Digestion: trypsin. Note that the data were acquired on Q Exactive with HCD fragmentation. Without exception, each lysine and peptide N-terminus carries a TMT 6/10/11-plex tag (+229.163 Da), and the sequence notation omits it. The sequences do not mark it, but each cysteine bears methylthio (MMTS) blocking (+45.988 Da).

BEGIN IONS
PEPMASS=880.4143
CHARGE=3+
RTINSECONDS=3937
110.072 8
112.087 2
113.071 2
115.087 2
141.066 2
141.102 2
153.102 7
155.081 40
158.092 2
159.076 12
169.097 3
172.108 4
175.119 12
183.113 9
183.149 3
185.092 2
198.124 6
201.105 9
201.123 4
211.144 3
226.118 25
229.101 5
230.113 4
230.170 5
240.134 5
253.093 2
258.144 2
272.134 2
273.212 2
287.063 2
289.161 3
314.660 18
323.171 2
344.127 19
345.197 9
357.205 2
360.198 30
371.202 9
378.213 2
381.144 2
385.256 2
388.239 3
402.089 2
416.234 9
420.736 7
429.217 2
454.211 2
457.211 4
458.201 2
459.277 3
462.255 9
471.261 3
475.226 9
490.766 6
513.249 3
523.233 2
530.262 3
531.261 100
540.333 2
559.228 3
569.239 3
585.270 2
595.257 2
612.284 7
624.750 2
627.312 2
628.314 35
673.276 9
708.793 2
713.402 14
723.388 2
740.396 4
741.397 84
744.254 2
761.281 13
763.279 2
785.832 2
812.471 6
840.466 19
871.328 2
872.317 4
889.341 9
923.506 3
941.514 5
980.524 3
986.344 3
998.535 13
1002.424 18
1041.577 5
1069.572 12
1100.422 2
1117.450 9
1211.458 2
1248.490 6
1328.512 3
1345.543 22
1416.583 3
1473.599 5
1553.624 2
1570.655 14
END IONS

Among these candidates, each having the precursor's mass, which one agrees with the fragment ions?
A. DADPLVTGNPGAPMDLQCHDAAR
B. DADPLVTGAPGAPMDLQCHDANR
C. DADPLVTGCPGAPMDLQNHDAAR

B

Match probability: 99%
Fragment assignments: 531.261 is b3+, 741.397 is b5+, 155.081 is internal PG, 628.314 is b4+, 360.198 is y3+, 226.118 is internal GAP, 1345.543 is y11+, 344.127 is internal PMD, 840.466 is b6+, 1002.424 is y8+, 713.402 is a5+, 1570.655 is y14+, 998.535 is b8+, 761.281 is y6+, 1069.572 is b9+, 175.119 is y1+, 159.076 is internal TG, 183.113 is internal VT-H2O, 1117.450 is y9+, 201.105 is internal PM-CO, 673.276 is y11++, 345.197 is b1+, 416.234 is b2+, 475.226 is y4+, 889.341 is y7+, 110.072 is immonium H, 612.284 is y5+, 1248.490 is y10+, 812.471 is a6+, 240.134 is internal VTG-H2O, 941.514 is b7+, 1041.577 is a9+, 1473.599 is y13+, 229.101 is internal PM, 230.170 is intact tag, 872.317 is y7-NH3+, 201.123 is internal VT, 230.113 is internal TGA, 457.211 is y4-H2O+, 183.149 is internal PL-CO, 569.239 is internal PGAPMD, 513.249 is b3-H2O+, 388.239 is a2+, 289.161 is y2+, 1328.512 is y11-NH3+, 1416.583 is y12+, 211.144 is internal PL, 923.506 is b7-H2O+, 169.097 is internal AP, 559.228 is y9++, 980.524 is b8-H2O+, 141.102 is internal AP-CO, 272.134 is y2-NH3+, 112.087 is immonium R-NH3, 253.093 is internal HD, 323.171 is internal PGAP, 785.832 is y14++, 458.201 is y4-NH3+, 585.270 is internal PMDLQ, 871.328 is y7-H2O+, 723.388 is b5-H2O+, 624.750 is y10++, 595.257 is y5-NH3+, 287.063 is internal CH, 402.089 is internal CHD, 744.254 is y6-NH3+, 708.793 is y12++, 258.144 is internal VTG, 158.092 is y1-NH3+, 381.144 is y6++, 1553.624 is y14-NH3+, 454.211 is internal PGAPM, 141.066 is internal TG-H2O, 1100.422 is y9-NH3+